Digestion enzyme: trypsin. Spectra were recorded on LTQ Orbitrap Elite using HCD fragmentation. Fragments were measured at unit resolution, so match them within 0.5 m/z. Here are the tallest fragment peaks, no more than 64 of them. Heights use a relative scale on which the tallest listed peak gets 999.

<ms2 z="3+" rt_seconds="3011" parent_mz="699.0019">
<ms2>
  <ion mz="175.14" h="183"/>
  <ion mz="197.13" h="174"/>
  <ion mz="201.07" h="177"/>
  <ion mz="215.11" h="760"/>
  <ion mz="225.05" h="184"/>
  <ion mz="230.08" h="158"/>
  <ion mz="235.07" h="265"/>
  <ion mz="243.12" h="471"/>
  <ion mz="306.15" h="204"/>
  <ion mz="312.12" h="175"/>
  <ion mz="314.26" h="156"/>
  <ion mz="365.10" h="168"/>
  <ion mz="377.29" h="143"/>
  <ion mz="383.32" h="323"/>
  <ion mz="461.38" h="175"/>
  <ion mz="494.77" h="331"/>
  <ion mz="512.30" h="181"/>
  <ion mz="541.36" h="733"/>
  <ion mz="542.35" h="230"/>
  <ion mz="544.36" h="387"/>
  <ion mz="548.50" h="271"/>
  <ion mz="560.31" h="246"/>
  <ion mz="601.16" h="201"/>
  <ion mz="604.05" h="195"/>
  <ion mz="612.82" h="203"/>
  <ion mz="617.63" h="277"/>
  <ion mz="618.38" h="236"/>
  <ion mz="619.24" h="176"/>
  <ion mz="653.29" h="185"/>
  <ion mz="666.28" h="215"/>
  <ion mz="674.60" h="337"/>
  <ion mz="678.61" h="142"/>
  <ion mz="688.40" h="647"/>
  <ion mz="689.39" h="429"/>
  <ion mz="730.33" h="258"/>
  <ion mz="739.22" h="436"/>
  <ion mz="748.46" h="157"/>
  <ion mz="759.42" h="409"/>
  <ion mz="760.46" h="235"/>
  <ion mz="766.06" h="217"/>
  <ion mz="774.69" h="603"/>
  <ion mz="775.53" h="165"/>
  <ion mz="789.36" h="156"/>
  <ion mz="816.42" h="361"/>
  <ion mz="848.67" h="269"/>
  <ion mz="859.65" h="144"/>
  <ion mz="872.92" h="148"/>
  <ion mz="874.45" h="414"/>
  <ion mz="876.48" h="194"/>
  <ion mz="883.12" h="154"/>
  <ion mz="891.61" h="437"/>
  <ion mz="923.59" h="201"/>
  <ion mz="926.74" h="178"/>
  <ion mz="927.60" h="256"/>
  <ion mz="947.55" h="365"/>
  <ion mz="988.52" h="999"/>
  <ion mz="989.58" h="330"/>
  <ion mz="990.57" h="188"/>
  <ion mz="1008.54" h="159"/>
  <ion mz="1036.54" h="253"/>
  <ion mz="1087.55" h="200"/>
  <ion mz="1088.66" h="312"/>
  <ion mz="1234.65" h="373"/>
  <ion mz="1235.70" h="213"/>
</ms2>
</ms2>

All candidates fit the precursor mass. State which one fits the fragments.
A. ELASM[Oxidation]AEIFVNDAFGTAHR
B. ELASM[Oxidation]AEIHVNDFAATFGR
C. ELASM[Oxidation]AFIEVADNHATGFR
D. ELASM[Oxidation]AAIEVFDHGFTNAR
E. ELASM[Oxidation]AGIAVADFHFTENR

Option: A; peptide: ELASM[Oxidation]AEIFVNDAFGTAHR.

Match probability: 0.99
Matched peaks: 175.14 [y1], 312.12 [y2], 383.32 [y3], 541.36 [y5], 688.40 [y6], 759.42 [y7], 874.45 [y8], 988.52 [y9], 494.77 [y9^2+], 1087.55 [y10], 544.36 [y10^2+], 1234.65 [y11], 674.60 [y12^2+], 739.22 [y13^2+], 774.69 [y14^2+], 891.61 [y16^2+], 243.12 [b2], 314.26 [b3], 748.46 [b7], 1008.54 [b9], 730.33 [b7-18], 215.11 [a2], 542.35 [y5 isotope], 760.46 [y7 isotope], 989.58 [y9 isotope], 1235.70 [y11 isotope]